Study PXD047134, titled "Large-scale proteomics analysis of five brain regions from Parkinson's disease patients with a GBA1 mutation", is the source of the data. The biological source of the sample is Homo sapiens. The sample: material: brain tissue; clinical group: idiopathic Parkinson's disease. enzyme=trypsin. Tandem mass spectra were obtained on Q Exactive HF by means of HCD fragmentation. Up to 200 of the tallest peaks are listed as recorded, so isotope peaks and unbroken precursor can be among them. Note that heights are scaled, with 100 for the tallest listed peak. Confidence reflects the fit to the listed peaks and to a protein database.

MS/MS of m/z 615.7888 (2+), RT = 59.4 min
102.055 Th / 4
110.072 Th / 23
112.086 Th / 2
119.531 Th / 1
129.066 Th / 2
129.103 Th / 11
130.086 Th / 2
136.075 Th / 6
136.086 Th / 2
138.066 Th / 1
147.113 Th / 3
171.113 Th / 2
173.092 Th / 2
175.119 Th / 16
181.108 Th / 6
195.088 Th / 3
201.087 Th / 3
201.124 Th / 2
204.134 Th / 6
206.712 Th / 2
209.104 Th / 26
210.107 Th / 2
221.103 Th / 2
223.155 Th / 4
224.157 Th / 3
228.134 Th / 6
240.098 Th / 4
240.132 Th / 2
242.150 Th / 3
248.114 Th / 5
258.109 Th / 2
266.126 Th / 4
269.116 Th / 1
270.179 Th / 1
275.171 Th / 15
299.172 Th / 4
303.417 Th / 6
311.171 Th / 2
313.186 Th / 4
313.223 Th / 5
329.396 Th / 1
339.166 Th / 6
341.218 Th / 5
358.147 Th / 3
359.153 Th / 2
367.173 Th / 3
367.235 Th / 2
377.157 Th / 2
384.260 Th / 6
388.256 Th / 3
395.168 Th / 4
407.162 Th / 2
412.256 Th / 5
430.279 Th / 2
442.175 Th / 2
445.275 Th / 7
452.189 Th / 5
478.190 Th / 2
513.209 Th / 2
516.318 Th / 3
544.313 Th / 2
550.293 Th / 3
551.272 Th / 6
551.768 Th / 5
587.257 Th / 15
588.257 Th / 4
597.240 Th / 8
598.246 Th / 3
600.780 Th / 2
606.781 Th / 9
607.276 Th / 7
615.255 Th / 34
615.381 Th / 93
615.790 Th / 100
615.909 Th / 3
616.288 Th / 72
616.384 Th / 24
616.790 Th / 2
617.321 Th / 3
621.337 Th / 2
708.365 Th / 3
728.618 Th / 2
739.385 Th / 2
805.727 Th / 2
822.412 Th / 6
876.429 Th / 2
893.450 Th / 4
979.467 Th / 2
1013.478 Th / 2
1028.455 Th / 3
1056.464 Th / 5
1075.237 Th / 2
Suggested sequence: HAGEKPFEC(cam)R
Estimated confidence: very likely
Alternatives: nothing close
Molecular formula: C52H79N17O16S; Share of listed intensity explained: 42%; Bond coverage: 4 of 9; Protein: Zinc finger protein 8 (ZNF8, P17098); Order taken from the database: H1-A2, K5-C9
Ion assignments: imm E 102.055 | imm H 110.072 | imm R-NH3 112.086 | y1 175.119 | a2 181.108 | b2 209.104 | b2+i 210.107 | internal AGE-H2O 240.098 | b3-H2O 248.114 | internal AGE 258.109 | b3 266.126 | a4 367.173 | b4-H2O 377.157 | b4 395.168 | precursor-H2O²⁺ 606.781 | precursor²⁺ 615.790 | precursor²⁺+i 616.288 | precursor²⁺+2i 616.790 | b9 1056.464